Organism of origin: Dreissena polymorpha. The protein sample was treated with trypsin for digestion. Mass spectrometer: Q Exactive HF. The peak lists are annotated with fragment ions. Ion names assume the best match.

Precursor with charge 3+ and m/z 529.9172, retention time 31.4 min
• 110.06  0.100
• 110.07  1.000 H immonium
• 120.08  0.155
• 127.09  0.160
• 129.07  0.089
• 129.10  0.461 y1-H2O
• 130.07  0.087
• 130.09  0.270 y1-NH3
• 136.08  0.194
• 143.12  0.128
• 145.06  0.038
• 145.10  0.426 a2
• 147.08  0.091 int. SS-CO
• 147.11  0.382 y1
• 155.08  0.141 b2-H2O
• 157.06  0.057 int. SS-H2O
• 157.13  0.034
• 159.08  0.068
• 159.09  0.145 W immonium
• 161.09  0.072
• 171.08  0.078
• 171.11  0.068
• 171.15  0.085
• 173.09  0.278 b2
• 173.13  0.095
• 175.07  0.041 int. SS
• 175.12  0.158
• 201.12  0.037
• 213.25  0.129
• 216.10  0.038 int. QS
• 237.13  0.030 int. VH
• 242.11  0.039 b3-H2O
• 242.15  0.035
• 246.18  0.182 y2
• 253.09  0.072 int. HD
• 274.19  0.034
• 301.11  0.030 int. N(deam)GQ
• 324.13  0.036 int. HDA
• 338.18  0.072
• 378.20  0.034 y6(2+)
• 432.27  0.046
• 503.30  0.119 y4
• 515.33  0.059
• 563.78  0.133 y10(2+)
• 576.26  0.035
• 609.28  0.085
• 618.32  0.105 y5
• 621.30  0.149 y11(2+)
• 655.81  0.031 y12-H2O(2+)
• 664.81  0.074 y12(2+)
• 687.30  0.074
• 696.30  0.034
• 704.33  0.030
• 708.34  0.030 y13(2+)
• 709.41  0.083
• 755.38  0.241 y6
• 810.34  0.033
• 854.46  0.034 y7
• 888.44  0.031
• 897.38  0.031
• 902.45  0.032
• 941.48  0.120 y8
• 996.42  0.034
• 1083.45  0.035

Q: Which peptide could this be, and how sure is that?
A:
1. ATSSN(deam)GQSVHDAWVK | 99%